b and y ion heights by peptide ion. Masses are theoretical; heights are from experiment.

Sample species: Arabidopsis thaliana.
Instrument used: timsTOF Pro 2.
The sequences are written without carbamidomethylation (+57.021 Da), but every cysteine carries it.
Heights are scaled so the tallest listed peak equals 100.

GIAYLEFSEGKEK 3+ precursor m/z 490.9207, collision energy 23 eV
<peak mz="242.150" i="60"/> b3
<peak mz="461.272" i="44"/> y4
<peak mz="590.314" i="60"/> y5
<peak mz="650.825" i="100"/> y11 2+
<peak mz="677.346" i="31"/> y6
<peak mz="824.415" i="59"/> y7
<peak mz="953.457" i="78"/> y8
<peak mz="1066.542" i="41"/> y9

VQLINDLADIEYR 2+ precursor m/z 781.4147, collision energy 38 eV
<peak mz="228.134" i="100"/> b2
<peak mz="341.218" i="96"/> b3
<peak mz="454.302" i="41"/> b4
<peak mz="467.225" i="42"/> y3
<peak mz="695.336" i="61"/> y5
<peak mz="766.373" i="77"/> y6
<peak mz="879.457" i="54"/> y7
<peak mz="994.484" i="83"/> y8
<peak mz="1108.527" i="53"/> y9
<peak mz="1221.611" i="46"/> y10
<peak mz="1334.695" i="38"/> y11

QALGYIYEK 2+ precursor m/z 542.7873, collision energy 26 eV
<peak mz="439.219" i="69"/> y3
<peak mz="552.303" i="47"/> y4
<peak mz="715.366" i="46"/> y5
<peak mz="772.388" i="100"/> y6
<peak mz="885.472" i="29"/> y7

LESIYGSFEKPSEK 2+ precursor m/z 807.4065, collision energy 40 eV
<peak mz="330.166" i="63"/> b3
<peak mz="443.250" i="63"/> b4
<peak mz="460.240" i="61"/> y4
<peak mz="588.335" i="32"/> y5
<peak mz="663.335" i="100"/> b6
<peak mz="864.446" i="28"/> y7
<peak mz="951.478" i="54"/> y8
<peak mz="1008.500" i="72"/> y9
<peak mz="1154.573" i="38"/> b10
<peak mz="1171.563" i="39"/> y10
<peak mz="1284.647" i="43"/> y11
<peak mz="1371.679" i="5"/> y12

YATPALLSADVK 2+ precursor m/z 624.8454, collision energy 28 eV
<peak mz="235.108" i="98"/> b2
<peak mz="432.245" i="95"/> y4
<peak mz="519.277" i="66"/> y5
<peak mz="816.483" i="88"/> y8
<peak mz="913.535" i="100"/> y9
<peak mz="1085.620" i="58"/> y11

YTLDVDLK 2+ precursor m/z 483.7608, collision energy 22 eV
<peak mz="260.197" i="62"/> y2
<peak mz="265.118" i="50"/> b2
<peak mz="375.224" i="87"/> y3
<peak mz="474.292" i="100"/> y4
<peak mz="589.319" i="78"/> y5
<peak mz="702.403" i="90"/> y6
<peak mz="803.451" i="84"/> y7

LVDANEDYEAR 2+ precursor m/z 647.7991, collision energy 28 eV
<peak mz="328.187" i="100"/> b3
<peak mz="782.332" i="84"/> y6
<peak mz="896.374" i="98"/> y7
<peak mz="967.412" i="34"/> y8
<peak mz="1082.438" i="44"/> y9
<peak mz="1181.507" i="60"/> y10

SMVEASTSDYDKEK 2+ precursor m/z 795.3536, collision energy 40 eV
<peak mz="447.191" i="46"/> b4
<peak mz="518.228" i="23"/> b5
<peak mz="519.277" i="100"/> y4
<peak mz="884.400" i="57"/> y7
<peak mz="908.367" i="43"/> b9
<peak mz="985.447" i="36"/> y8
<peak mz="1072.479" i="97"/> y9
<peak mz="1143.516" i="53"/> y10
<peak mz="1272.559" i="52"/> y11
<peak mz="1371.627" i="45"/> y12
<peak mz="1443.594" i="10"/> b13

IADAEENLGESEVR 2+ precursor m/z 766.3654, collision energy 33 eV
<peak mz="371.193" i="100"/> b4
<peak mz="490.262" i="93"/> y4
<peak mz="500.235" i="17"/> b5
<peak mz="629.278" i="92"/> b6
<peak mz="676.326" i="51"/> y6
<peak mz="743.321" i="73"/> b7
<peak mz="789.410" i="87"/> y7
<peak mz="856.405" i="29"/> b8
<peak mz="903.453" i="19"/> y8
<peak mz="1032.496" i="36"/> y9
<peak mz="1161.538" i="29"/> y10
<peak mz="1347.602" i="31"/> y12

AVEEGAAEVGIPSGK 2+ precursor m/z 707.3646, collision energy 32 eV
<peak mz="300.155" i="47"/> b3
<peak mz="388.219" i="91"/> y4
<peak mz="501.303" i="34"/> y5
<peak mz="557.257" i="33"/> b6
<peak mz="558.325" i="54"/> y6
<peak mz="628.294" i="10"/> b7
<peak mz="657.393" i="50"/> y7
<peak mz="757.336" i="22"/> b8
<peak mz="786.436" i="52"/> y8
<peak mz="857.473" i="100"/> y9
<peak mz="913.426" i="28"/> b10
<peak mz="985.531" i="55"/> y11
<peak mz="1026.510" i="59"/> b11
<peak mz="1114.574" i="39"/> y12
<peak mz="1243.616" i="19"/> y13

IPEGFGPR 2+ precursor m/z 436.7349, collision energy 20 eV
<peak mz="272.172" i="42"/> y2
<peak mz="476.262" i="100"/> y4
<peak mz="533.283" i="75"/> y5
<peak mz="662.326" i="68"/> y6
<peak mz="759.378" i="76"/> y7

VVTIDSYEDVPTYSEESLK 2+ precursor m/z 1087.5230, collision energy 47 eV
<peak mz="347.229" i="87"/> y3
<peak mz="413.276" i="56"/> b4
<peak mz="528.303" i="82"/> b5
<peak mz="692.346" i="75"/> y6
<peak mz="907.441" i="57"/> b8
<peak mz="1022.468" i="55"/> b9
<peak mz="1053.510" i="100"/> y9
<peak mz="1121.536" i="35"/> b10
<peak mz="1152.578" i="78"/> y10
<peak mz="1267.605" i="81"/> y11
<peak mz="1396.648" i="52"/> y12

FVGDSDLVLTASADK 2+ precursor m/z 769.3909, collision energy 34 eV
<peak mz="247.144" i="100"/> b2
<peak mz="333.177" i="59"/> y3
<peak mz="420.209" i="68"/> y4
<peak mz="491.246" i="56"/> y5
<peak mz="506.225" i="51"/> b5
<peak mz="592.294" i="27"/> y6
<peak mz="621.251" i="40"/> b6
<peak mz="705.378" i="51"/> y7
<peak mz="734.336" i="14"/> b7
<peak mz="804.446" i="49"/> y8
<peak mz="833.404" i="34"/> b8
<peak mz="917.530" i="43"/> y9
<peak mz="1032.557" i="52"/> y10
<peak mz="1047.536" i="47"/> b10
<peak mz="1118.573" i="43"/> b11
<peak mz="1205.605" i="34"/> b12
<peak mz="1234.616" i="46"/> y12
<peak mz="1291.638" i="46"/> y13